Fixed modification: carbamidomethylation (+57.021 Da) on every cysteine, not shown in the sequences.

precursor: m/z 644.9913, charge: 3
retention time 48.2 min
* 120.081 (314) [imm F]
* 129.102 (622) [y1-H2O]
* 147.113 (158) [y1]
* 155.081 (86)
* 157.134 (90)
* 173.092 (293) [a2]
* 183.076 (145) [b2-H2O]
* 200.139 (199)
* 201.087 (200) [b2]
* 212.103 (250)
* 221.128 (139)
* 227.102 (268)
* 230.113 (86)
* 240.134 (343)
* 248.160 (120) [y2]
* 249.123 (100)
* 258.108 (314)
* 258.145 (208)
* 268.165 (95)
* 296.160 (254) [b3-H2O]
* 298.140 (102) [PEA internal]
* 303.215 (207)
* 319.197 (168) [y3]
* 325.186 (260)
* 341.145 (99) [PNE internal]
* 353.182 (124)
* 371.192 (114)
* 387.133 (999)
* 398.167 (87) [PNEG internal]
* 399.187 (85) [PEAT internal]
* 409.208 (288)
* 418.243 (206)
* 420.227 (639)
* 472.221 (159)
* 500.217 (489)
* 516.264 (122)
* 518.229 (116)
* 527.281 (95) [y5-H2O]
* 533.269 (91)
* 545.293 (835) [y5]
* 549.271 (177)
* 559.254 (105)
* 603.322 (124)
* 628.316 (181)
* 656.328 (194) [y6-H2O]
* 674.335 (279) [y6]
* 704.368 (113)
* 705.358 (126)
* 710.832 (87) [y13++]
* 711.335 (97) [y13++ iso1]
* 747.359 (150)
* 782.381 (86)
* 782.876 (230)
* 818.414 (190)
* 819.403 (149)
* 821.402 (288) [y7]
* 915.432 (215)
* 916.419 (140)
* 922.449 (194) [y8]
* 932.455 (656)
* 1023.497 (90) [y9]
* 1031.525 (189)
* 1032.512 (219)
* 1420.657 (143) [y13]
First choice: EAIAKPNEGTTFEPEATK
Match confidence: confident, 99%
Chemical formula: C84H133N21O31
Calculated monoisotopic mass: 1931.9476 Da
Mass error: +2.3 ppm
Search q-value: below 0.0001
Neutral mass: 1931.952 Da
Residues the ladder does not order: E1-A2, I3-K5, P6-G9, P14-E15

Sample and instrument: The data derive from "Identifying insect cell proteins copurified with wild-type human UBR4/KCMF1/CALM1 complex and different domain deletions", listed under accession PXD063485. The sample material stems from Trichoplusia ni. The enzyme used for digestion was trypsin. The mass spectrometer used was Orbitrap Exploris 480, with HCD as the fragmentation method.